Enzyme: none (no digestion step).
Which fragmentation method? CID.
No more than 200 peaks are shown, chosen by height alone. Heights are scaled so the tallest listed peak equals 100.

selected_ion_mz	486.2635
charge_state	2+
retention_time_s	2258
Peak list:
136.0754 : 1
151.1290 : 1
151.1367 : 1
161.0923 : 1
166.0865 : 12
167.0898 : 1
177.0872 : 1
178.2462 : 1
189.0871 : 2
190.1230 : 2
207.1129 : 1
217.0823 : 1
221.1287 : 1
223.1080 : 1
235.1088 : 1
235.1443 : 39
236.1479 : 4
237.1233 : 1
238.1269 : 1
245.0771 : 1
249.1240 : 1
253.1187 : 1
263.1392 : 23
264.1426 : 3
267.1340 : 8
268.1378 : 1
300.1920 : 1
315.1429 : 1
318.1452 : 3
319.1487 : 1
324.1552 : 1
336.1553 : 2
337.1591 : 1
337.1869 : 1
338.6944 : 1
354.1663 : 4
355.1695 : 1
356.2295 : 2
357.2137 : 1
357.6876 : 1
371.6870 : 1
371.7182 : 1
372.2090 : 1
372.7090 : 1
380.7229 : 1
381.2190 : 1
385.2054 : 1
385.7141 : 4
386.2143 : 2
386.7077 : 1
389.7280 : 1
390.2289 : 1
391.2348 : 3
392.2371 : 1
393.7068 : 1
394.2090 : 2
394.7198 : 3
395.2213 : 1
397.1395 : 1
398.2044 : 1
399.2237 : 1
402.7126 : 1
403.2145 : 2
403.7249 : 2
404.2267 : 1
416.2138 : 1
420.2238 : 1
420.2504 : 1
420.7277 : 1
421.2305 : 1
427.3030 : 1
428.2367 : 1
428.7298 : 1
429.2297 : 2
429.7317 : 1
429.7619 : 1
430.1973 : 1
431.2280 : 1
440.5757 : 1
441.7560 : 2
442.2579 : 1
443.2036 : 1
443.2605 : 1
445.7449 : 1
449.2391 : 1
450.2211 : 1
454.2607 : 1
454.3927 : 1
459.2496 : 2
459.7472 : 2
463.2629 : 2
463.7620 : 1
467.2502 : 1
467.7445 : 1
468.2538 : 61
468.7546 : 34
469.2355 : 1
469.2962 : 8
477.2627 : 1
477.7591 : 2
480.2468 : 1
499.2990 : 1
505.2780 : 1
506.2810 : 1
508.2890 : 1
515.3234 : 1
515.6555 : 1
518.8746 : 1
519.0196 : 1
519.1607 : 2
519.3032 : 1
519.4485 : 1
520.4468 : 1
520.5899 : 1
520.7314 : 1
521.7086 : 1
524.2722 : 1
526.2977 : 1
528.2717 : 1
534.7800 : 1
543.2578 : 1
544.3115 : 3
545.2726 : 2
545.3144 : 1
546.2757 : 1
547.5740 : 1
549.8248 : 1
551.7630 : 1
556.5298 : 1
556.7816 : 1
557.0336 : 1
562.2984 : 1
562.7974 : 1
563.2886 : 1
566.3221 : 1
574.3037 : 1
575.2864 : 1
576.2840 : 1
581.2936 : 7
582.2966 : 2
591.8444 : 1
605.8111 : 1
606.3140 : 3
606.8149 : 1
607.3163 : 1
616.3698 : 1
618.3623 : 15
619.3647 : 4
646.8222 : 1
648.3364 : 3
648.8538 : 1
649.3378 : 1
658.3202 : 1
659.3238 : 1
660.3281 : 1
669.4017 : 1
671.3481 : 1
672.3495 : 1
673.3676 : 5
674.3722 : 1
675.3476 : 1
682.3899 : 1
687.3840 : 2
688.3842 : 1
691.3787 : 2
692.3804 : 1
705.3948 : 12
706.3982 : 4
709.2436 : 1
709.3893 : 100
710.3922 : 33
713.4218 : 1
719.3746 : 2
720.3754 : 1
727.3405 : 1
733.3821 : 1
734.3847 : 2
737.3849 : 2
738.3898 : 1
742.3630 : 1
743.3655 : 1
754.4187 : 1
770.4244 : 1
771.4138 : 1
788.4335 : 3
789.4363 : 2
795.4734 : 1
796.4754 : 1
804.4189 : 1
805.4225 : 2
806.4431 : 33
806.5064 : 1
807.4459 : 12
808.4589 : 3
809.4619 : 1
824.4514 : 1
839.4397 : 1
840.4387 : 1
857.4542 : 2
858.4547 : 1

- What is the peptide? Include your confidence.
  YVKGGLSTF
Confidence in the match: 0.99
Alternative assignments: none in contention

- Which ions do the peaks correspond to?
  166.09 [y1 +F]; 267.13 [y2 +T]; 354.17 [y3 +S]; 467.25 [y4 +L]; 524.27 [y5 +G]; 581.29 [y6 +G]; 709.39 [y7 +K]; 263.14 [b2 +YV]; 391.23 [b3 +K]; 505.28 [b5 +GG]; 618.36 [b6 +L]; 705.39 [b7 +S]; 806.44 [b8 +T]; 403.72 [b8 2+]; 249.12 [y2-H2O]; 336.16 [y3-H2O]; 449.24 [y4-H2O]; 563.29 [y6-H2O]; 691.38 [y7-H2O]; 431.23 [b4-NH3]; 687.38 [b7-H2O]; 788.43 [b8-H2O]; 394.72 [b8-H2O 2+]; 235.14 [a2]; 477.26 [precursor-H2O 2+]; 161.09 [int(ST-CO)]; 189.09 [int(ST)]; 356.23 [int(KGGL)]; 136.08 [immonium Y]; 167.09 [y1 isotope]; 236.15 [a2 isotope]; 264.14 [b2 isotope]; 268.14 [y2 isotope]; 337.16 [y3-H2O isotope]; 355.17 [y3 isotope]; 392.24 [b3 isotope]; 395.22 [b8-H2O 2+ isotope]; 404.23 [b8 2+ isotope]; 506.28 [b5 isotope]; 582.30 [y6 isotope]; 619.36 [b6 isotope]; 688.38 [b7-H2O isotope]; 692.38 [y7-H2O isotope]; 706.40 [b7 isotope]; 710.39 [y7 isotope]; 789.44 [b8-H2O isotope]; 807.45 [b8 isotope]
Probable second peptide in the scan: AYDKAVASF/2 at m/z 486.25, with 235.11 [b2]; 253.12 [y2]; 324.16 [y3]; 648.34 [b6]; 719.37 [b7]; 737.38 [y7]